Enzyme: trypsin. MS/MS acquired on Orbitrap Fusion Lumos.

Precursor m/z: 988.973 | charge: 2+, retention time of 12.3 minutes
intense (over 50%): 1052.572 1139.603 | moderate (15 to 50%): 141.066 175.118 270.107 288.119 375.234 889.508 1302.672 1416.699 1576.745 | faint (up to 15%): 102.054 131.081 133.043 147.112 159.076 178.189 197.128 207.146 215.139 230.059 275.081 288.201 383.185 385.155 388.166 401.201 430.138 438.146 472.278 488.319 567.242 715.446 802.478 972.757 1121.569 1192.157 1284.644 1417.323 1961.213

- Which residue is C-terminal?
  Arginine (R)

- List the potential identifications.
  GTEIC(cam)NYSYSSNILSIR - very high, 99%

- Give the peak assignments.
  1139.603: y10
1052.572: y9
1576.745: y13
1416.699: y12
1302.672: y11
889.508: y8
270.107: b3-18
375.234: y3
141.066: b2-18
175.118: y1
288.119: b3
488.319: y4
802.478: y7
102.054: imm E
401.201: b4
715.446: y6
159.076: b2
438.146: internal-C(cam)NY
275.081: internal-C(cam)N
288.201: y2
133.043: imm C(cam)
1284.644: y11-18
388.166: internal-IC(cam)N
131.081: a2

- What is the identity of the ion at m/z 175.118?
  The identity of the m/z 175.118 peak is y1: the last residue (R), charge 1+.

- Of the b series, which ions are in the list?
  b2, b3 and b4.